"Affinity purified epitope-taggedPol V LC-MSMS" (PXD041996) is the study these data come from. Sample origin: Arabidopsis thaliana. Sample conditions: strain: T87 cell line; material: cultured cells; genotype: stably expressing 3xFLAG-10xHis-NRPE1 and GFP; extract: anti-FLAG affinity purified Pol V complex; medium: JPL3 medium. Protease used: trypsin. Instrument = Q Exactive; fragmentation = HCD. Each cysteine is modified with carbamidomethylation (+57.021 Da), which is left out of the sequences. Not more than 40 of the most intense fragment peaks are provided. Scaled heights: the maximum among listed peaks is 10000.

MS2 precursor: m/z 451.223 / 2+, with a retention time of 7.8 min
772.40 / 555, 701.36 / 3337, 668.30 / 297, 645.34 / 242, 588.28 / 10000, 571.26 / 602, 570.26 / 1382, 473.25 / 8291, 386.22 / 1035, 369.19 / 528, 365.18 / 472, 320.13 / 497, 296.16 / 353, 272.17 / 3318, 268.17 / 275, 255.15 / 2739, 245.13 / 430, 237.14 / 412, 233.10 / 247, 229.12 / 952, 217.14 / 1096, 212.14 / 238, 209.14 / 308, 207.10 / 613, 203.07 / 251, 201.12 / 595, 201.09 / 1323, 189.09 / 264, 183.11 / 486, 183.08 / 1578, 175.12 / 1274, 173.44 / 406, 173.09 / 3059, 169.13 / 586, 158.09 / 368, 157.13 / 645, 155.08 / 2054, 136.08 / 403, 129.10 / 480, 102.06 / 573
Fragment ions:
- a1, 102.06
- y1-NH3, 158.09
- a2, 173.09
- y1, 175.12
- b2-H2O, 183.08
- b2, 201.09
- internal-LD-CO, 201.12
- internal-DS, 203.07
- internal-LD, 229.12
- y2-NH3, 255.15
- y2, 272.17
- b3-H2O, 296.16
- y3-NH3, 369.19
- y3, 386.22
- y4, 473.25
- y5-H2O, 570.26
- y5, 588.28
- y6, 701.36
- y7, 772.40
Call: EALDSNPR (almost certain)
Share of listed intensity explained: 79%; Backbone bonds with an ion: 7 of 7; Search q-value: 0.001; Residues whose order the peaks leave open: none